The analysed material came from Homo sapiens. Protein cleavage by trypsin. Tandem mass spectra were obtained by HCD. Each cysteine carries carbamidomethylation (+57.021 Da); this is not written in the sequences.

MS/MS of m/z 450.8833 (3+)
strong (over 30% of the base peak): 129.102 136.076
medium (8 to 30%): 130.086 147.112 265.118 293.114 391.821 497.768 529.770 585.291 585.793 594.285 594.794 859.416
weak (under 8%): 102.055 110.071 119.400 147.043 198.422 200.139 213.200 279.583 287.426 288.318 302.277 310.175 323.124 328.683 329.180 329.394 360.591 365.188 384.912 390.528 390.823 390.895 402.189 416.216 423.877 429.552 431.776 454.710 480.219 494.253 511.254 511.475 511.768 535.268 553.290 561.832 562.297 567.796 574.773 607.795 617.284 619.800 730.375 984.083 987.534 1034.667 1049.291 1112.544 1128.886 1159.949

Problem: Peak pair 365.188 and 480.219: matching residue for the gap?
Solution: Measured gap 115.031 versus residue mass 115.027: a match to aspartate (D).

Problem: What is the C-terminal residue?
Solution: Lysine, written K.

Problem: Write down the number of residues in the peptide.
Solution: Residues: 11.

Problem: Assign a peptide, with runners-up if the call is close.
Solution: YEAKELHDAM[Oxidation]K
ID confidence: 99%
Runners-up: none in contention

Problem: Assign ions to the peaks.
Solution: 136.076 imm Y | 129.102 y1-H2O | 265.118 a2 | 529.770 y9(2+) | 594.285 y10(2+) | 497.768 y9-CH4SO(2+) | 585.793 y10-H2O(2+) M+1 | 585.291 y10-H2O(2+) | 293.114 b2 | 130.086 y1-NH3 | 147.112 y1 | 110.071 imm H | 480.219 y4 | 200.139 int AK | 416.216 y4-CH4SO | 365.188 y3 | 494.253 y8(2+) | 329.180 int EAK | 429.552 p-CH4SO(3+) | 102.055 imm E